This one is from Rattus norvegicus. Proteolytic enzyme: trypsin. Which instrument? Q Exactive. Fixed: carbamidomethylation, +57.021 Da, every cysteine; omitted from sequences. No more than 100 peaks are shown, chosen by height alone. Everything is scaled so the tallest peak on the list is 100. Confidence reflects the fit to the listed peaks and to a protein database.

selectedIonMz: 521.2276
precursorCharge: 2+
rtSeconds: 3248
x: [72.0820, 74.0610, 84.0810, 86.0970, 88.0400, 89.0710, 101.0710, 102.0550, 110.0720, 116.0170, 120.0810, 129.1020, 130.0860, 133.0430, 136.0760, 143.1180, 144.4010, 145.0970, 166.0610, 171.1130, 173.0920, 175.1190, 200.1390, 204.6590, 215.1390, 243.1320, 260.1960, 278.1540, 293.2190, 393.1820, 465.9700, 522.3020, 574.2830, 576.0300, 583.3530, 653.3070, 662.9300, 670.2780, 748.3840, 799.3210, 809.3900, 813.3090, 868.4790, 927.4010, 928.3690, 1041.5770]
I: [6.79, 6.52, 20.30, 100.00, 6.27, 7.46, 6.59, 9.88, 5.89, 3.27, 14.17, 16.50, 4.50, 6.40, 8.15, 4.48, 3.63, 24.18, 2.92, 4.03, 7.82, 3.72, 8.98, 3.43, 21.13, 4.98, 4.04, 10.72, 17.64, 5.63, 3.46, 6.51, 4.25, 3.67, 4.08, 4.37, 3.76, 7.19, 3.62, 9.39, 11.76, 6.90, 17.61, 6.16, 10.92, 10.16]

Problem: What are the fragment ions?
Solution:
y2 +MK: 278.1540
y3 +D: 393.1820
y5 +NY: 670.2780
y6 +E: 799.3210
y7 +E: 928.3690
b2 +LE: 243.1320
y1-H2O: 129.1020
y1-NH3: 130.0860
a2: 215.1390
immonium K-NH3: 84.0810
immonium L/I: 86.0970
immonium D: 88.0400
immonium E: 102.0550
immonium Y: 136.0760

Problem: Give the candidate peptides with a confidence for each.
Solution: LEENYDMK (0.90)

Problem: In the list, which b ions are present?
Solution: b2.

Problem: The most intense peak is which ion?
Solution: The peak at m/z 86.0970 is assigned to immonium L/I, which represents the immonium ion of leucine or isoleucine.

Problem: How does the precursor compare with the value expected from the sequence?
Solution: Compared with the calculated m/z (521.2315), the error amounts to -7.5 ppm.